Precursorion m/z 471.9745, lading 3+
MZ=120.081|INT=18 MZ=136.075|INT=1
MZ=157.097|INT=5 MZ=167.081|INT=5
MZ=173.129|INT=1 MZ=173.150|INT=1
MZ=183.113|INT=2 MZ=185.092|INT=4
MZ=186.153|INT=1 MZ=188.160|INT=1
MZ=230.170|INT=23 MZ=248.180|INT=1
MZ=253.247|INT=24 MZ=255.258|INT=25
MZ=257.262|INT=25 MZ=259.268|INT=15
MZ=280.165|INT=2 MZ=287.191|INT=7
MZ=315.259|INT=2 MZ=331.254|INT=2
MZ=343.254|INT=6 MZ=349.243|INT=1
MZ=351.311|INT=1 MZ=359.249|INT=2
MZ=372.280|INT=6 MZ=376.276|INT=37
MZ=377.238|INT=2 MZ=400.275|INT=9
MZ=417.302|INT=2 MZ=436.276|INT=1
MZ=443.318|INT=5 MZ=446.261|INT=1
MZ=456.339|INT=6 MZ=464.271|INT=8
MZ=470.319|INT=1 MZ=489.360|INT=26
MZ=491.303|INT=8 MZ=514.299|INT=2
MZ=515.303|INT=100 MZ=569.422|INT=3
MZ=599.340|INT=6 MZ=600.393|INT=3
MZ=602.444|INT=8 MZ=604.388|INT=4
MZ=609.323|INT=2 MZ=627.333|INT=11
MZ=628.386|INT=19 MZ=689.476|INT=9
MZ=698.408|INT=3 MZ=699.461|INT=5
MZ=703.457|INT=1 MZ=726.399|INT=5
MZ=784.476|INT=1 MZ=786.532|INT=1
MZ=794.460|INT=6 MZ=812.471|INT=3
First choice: [TMT6plex]-GIDIPSLLK[TMT6plex] - fair, 80%; alternatively [TMT6plex]-GLDIPSLLK[TMT6plex] - speculative, 20%
The I/L forms fit the peaks equally well.
Measured neutral mass: 1412.902 Da
Marked peaks (first sequence): {"376.276": "y1", "489.360": "y2", "602.444": "y3", "689.476": "y4", "786.532": "y5", "287.191": "b1", "400.275": "b2", "515.303": "b3", "628.386": "b4", "812.471": "b6", "359.249": "y1-NH3", "794.460": "b6-H2O", "372.280": "a2", "600.393": "a4", "784.476": "a6", "157.097": "internal-PS-CO", "167.081": "internal-PS-H2O", "185.092": "internal-PS", "230.170": "cleaved tag"}

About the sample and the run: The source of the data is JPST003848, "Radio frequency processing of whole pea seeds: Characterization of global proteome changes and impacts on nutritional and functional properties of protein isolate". Source organism: Lathyrus oleraceus subsp. oleraceus. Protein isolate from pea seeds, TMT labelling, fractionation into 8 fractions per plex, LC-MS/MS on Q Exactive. The sample: material: seed protein isolate. The proteins underwent trypsin digestion. Mass spectrometer: Q Exactive.